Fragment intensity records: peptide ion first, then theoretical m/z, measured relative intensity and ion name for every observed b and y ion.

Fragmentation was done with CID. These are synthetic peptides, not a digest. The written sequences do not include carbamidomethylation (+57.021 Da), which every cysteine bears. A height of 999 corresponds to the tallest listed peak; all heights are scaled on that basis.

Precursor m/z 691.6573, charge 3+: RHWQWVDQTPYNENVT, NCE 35
[219.134]=11 [y2]
[294.167]=19 [b2]
[304.656]=18 [b4^2+]
[333.177]=5 [y3]
[397.696]=44 [b5^2+]
[447.230]=101 [b6^2+]
[462.219]=14 [y4]
[480.247]=24 [b3]
[504.744]=74 [b7^2+]
[568.773]=137 [b8^2+]
[576.262]=32 [y5]
[608.305]=48 [b4]
[619.297]=777 [b9^2+]
[667.823]=32 [b10^2+]
[739.326]=8 [y6]
[749.355]=65 [b11^2+]
[794.385]=14 [b5]
[806.376]=89 [b12^2+]
[836.378]=112 [y7]
[870.898]=134 [b13^2+]
[893.453]=14 [b6]
[927.919]=904 [b14^2+]
[937.426]=39 [y8]
[958.932]=4 [y15^2+]
[977.453]=999 [b15^2+]
[1008.480]=16 [b7]
[1065.485]=11 [y9]
[1136.538]=4 [b8]
[1180.512]=33 [y10]
[1237.586]=12 [b9]
[1334.639]=1 [b10]
[1465.659]=1 [y12]
[1497.702]=1 [b11]

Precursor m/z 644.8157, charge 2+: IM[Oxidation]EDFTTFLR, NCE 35
[261.127]=163 [b2]
[288.203]=48 [y2]
[319.187]=1 [y5^2+]
[390.169]=71 [b3]
[435.271]=109 [y3]
[505.196]=93 [b4]
[514.756]=4 [y8^2+]
[536.319]=154 [y4]
[588.274]=389 [y9^2+]
[637.367]=239 [y5]
[652.265]=12 [b5]
[753.312]=27 [b6]
[784.435]=200 [y6]
[854.360]=18 [b7]
[899.462]=252 [y7]
[1001.428]=24 [b8]
[1028.505]=999 [y8]
[1114.513]=20 [b9]
[1175.540]=46 [y9]

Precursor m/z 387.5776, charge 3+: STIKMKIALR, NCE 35
[175.119]=138 [y1]
[180.124]=3 [y3^2+]
[189.087]=94 [b2]
[236.666]=129 [y4^2+]
[281.157]=2 [b5^2+]
[288.203]=105 [y2]
[300.713]=22 [y5^2+]
[302.171]=9 [b3]
[345.204]=20 [b6^2+]
[359.240]=511 [y3]
[366.233]=116 [y6^2+]
[401.746]=86 [b7^2+]
[430.266]=202 [b4]
[430.281]=202 [y7^2+]
[437.265]=24 [b8^2+]
[472.324]=176 [y4]
[486.823]=999 [y8^2+]
[493.807]=11 [b9^2+]
[537.347]=115 [y9^2+]
[561.307]=41 [b5]
[600.419]=28 [y5]
[689.401]=70 [b6]
[731.460]=37 [y6]
[802.486]=1 [b7]
[859.555]=2 [y7]
[873.523]=1 [b8]

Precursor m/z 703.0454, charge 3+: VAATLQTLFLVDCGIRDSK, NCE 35
[234.145]=10 [y2]
[242.150]=12 [b3]
[253.140]=1 [y4^2+]
[338.193]=3 [y6^2+]
[343.198]=14 [b4]
[349.172]=1 [y3]
[418.208]=13 [y7^2+]
[456.282]=16 [b5]
[475.722]=4 [y8^2+]
[505.273]=2 [y4]
[525.256]=6 [y9^2+]
[581.798]=12 [y10^2+]
[584.340]=8 [b6]
[618.357]=12 [y5]
[655.332]=21 [y11^2+]
[675.378]=16 [y6]
[685.388]=55 [b7]
[711.874]=11 [y12^2+]
[762.398]=74 [y13^2+]
[798.472]=3 [b8]
[826.427]=243 [y14^2+]
[835.409]=14 [y7]
[879.982]=5 [b16^2+]
[882.969]=207 [y15^2+]
[933.493]=216 [y16^2+]
[937.496]=16 [b17^2+]
[945.540]=8 [b9]
[950.436]=11 [y8]
[969.012]=999 [y17^2+]
[1004.530]=212 [y18^2+]
[1049.504]=1 [y9]
[1058.625]=3 [b10]
[1157.693]=1 [b11]
[1162.589]=1 [y10]
[1272.720]=1 [b12]
[1309.657]=1 [y11]
[1489.772]=1 [b14]

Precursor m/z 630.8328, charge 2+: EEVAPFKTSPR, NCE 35
[259.092]=95 [b2]
[272.172]=24 [y2]
[358.161]=90 [b3]
[359.204]=78 [y3]
[368.211]=14 [y6^2+]
[401.211]=12 [b7^2+]
[416.737]=351 [y7^2+]
[429.198]=35 [b4]
[451.735]=3 [b8^2+]
[452.256]=282 [y8^2+]
[460.251]=161 [y4]
[495.251]=2 [b9^2+]
[501.790]=368 [y9^2+]
[526.251]=6 [b5]
[543.777]=11 [b10^2+]
[566.311]=120 [y10^2+]
[588.346]=116 [y5]
[673.319]=12 [b6]
[735.415]=52 [y6]
[801.414]=4 [b7]
[832.468]=999 [y7]
[902.462]=21 [b8]
[903.505]=222 [y8]
[989.494]=16 [b9]
[1002.573]=76 [y9]
[1086.547]=10 [b10]
[1131.616]=6 [y10]